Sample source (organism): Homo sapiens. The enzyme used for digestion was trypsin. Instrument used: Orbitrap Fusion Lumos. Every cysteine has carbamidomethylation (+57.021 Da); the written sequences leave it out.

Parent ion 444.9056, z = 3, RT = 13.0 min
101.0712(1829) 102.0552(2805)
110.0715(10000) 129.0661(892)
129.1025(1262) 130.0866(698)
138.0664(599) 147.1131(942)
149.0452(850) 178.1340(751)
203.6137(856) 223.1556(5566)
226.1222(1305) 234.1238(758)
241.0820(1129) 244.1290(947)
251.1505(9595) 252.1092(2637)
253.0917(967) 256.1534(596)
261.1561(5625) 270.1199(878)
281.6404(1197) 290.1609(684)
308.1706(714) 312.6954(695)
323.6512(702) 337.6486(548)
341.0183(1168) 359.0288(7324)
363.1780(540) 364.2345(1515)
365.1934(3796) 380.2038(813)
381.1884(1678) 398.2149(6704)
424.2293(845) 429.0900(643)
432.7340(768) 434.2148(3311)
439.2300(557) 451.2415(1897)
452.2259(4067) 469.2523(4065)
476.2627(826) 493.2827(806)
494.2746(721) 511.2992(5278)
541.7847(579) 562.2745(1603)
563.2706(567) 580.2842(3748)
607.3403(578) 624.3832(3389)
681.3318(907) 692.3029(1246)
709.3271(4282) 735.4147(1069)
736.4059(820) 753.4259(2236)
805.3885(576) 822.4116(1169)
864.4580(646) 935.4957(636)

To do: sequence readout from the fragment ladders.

Neutral mass 1331.695 Da (precursor m/z 444.9056, 3+).

Take water plus a proton (19.018) as the start and read the y series from the C-terminus:
y1 147.1131: +128.0953 = K
y2 261.1561: +114.0430 = N
y3 398.2149: +137.0588 = H
y4 511.2992: +113.0843 = L/I
y5 624.3832: +113.0840 = L/I
y6 753.4259: +129.0427 = a mass that would fit E
Interval from the last y ion to the full peptide (MH+): 579.28 = a gap of unknown composition

From the N-terminus, the b series, with one proton (1.007) as its origin:
b2 251.1505: +250.1432 = a gap, perhaps H + L/I
b3 308.1706: +57.0201 = G
b4 365.1934: +57.0228 = G
b5 452.2259: +87.0325 = S
b6 580.2842: +128.0583 = Q
b7 709.3271: +129.0429 = a mass that would fit E
b8 822.4116: +113.0845 = L/I
b9 935.4957: +113.0841 = L/I
From the last b ion to the whole peptide (MH+ - H2O): 379.20 = a gap of unknown composition

Combined: [250.1432 Da]GGSQ[129.0429 Da]LLHNK. These steps give only the mass of each gap. L = Leu or Ile.

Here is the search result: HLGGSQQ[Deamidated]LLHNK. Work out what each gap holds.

- HL: calculated 250.143, observed 250.1432
- Q[Deamidated]: calculated 129.043, observed 129.0429
The whole peptide comes to 1331.695 Da, against 1331.695 measured.

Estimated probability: 0.99
Fragment ions: imm. Q (101.0712), imm. H (110.0715), y1-H2O (129.1025), y1-NH3 (130.0866), y1 (147.1131), a2 (223.1556), y2-NH3 (244.1290), b2 (251.1505), internal HN (252.1092), y4^2 (256.1534), y2 (261.1561), b6-H2O^2 (281.6404), b3-H2O (290.1609), b3 (308.1706), y5^2 (312.6954), internal LLH (364.2345), b4 (365.1934), y3-H2O (380.2038), y3-NH3 (381.1884), y3 (398.2149), a5 (424.2293), y7-NH3^2 (432.7340), b5-H2O (434.2148), precursor-NH3^3 (439.2300), b5 (452.2259), y4-NH3 (494.2746), y4 (511.2992), y10^2 (541.7847), b6-H2O (562.2745), b6 (580.2842), y5 (624.3832), a7 (681.3318), b7-NH3 (692.3029), b7 (709.3271), y6-NH3 (736.4059), y6 (753.4259), b8-NH3 (805.3885), b8 (822.4116), y7-NH3 (864.4580), b9 (935.4957)